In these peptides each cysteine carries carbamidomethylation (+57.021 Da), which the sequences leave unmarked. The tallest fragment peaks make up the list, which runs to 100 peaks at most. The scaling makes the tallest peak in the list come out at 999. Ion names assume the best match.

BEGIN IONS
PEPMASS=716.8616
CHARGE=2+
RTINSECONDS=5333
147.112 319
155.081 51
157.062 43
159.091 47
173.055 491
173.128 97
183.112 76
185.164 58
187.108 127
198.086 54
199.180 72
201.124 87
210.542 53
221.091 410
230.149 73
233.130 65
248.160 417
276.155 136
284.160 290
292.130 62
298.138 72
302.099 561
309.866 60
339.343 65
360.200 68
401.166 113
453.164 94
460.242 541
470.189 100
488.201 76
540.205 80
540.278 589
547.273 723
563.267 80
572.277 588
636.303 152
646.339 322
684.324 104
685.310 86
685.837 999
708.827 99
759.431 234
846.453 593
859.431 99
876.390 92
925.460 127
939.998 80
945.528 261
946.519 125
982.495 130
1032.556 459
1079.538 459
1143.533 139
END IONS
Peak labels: 147.112 y1 +K, 248.160 y2 +T, 460.242 y4 +PD, 547.273 y5 +S, 646.339 y6 +V, 759.431 y7 +L, 846.453 y8 +S, 945.528 y9 +V, 1032.556 y10 +S, 173.055 b2 +GD, 302.099 b3 +E, 401.166 b4 +V, 488.201 b5 +S, 230.149 y2-H2O, 470.189 b5-H2O, 173.128 internal SL-CO, 183.112 internal SL-H2O, 187.108 internal VS, 201.124 internal SL, 284.160 internal VSP
Sequence: GDEVSVSLVSPDTK
How sure: 99%
Molecular formula: C60H101N15O25; Calculated monoisotopic mass: 1431.7093 Da; Precursor mass error: -0.5 ppm; Bond coverage: 11 of 13; Measured neutral mass: 1431.709 Da; Residues the ladder does not order: G1-D2, P11-D12

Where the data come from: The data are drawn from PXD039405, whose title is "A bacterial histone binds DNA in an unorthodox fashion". Digestion was done with trypsin. Fragmentation = HCD.